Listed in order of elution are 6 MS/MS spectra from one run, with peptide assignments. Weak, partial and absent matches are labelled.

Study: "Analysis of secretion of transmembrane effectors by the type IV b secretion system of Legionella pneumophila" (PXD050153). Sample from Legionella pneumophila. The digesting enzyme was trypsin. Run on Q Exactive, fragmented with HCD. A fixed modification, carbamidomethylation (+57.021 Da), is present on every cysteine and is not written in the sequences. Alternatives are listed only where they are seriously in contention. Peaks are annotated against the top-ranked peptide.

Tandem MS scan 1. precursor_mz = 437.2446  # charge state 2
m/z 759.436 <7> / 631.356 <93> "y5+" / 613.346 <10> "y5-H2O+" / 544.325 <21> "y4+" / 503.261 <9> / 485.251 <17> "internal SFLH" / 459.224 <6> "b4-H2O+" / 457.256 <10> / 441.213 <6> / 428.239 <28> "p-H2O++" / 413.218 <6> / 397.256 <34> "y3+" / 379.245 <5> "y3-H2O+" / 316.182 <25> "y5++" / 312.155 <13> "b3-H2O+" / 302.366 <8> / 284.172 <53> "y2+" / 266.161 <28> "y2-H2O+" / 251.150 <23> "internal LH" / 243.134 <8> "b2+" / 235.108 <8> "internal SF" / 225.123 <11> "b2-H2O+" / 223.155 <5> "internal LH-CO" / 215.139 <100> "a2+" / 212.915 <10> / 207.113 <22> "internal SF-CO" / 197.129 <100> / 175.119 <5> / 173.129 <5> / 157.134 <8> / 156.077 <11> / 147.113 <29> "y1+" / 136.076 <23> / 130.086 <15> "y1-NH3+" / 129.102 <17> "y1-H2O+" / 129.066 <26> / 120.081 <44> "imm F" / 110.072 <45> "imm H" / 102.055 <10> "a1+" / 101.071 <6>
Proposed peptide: EISFLHK, 95%
Matched intensity: 74%

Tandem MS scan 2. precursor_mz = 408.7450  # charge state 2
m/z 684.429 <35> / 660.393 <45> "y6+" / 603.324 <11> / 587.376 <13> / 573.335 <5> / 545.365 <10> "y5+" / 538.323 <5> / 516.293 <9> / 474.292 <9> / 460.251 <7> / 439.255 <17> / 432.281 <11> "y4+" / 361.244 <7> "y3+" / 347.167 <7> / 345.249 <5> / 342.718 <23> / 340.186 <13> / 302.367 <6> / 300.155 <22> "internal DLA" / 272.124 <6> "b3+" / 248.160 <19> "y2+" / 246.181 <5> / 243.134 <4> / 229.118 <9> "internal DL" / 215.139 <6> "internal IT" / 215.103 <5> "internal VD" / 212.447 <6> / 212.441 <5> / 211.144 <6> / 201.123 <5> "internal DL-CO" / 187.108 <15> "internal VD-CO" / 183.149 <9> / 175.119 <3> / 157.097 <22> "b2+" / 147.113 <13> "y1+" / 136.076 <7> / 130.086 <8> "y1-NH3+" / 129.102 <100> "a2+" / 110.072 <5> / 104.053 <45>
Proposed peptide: GVDLAITK, 98%
Matched intensity: 54%
Source protein: Lipoprotein-releasing system ATP-binding protein LolD (lolD, Q5ZT78)

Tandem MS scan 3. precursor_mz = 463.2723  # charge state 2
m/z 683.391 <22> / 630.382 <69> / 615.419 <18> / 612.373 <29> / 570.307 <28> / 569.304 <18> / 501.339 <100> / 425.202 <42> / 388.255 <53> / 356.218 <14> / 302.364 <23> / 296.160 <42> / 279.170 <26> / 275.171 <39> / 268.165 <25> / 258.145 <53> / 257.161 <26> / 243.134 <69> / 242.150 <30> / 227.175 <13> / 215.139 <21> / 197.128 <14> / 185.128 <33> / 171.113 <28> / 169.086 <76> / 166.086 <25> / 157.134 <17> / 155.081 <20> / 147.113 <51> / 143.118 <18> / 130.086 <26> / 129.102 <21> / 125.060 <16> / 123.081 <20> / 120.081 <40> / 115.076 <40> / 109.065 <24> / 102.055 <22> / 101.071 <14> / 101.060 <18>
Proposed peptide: none found

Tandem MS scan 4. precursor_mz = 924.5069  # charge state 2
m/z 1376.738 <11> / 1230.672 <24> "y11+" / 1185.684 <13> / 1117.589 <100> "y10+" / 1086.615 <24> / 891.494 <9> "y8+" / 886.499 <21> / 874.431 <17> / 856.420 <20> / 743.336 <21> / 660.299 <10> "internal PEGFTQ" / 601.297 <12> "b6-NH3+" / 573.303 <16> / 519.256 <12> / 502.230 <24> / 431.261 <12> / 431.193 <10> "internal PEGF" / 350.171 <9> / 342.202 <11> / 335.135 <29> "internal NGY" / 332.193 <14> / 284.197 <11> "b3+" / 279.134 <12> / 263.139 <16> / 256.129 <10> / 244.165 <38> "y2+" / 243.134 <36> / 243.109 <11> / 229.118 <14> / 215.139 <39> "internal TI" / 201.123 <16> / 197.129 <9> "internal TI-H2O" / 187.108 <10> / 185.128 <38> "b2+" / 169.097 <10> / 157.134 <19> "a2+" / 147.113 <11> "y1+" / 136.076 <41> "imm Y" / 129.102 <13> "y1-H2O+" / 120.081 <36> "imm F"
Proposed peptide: ALVNGYLPEGFTQTIPK, 85%
Matched intensity: 55%
Source protein: Putative conjugative transfer protein TraK (lpg2090, Q5ZTS1)

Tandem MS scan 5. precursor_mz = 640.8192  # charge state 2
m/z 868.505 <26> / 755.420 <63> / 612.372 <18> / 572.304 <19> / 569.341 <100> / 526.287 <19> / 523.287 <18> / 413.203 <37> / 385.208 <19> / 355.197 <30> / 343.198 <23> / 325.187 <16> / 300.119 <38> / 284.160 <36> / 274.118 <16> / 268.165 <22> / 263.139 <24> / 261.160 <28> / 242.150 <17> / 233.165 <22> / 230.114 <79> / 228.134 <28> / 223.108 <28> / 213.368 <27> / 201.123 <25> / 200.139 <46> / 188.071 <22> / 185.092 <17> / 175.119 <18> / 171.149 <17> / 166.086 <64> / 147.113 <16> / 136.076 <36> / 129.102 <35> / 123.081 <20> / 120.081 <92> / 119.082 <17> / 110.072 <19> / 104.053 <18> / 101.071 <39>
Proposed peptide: no confident match

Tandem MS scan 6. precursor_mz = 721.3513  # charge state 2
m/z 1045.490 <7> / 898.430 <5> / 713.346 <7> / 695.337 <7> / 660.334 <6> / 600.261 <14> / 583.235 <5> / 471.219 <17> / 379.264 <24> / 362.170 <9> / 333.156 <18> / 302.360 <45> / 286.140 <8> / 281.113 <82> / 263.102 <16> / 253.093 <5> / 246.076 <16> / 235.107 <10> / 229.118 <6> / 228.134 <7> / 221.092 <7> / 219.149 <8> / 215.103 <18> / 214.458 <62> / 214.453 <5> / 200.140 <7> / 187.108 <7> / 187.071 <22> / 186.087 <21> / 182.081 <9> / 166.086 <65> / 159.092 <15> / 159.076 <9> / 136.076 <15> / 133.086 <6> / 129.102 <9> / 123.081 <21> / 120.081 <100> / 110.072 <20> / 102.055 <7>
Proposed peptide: none found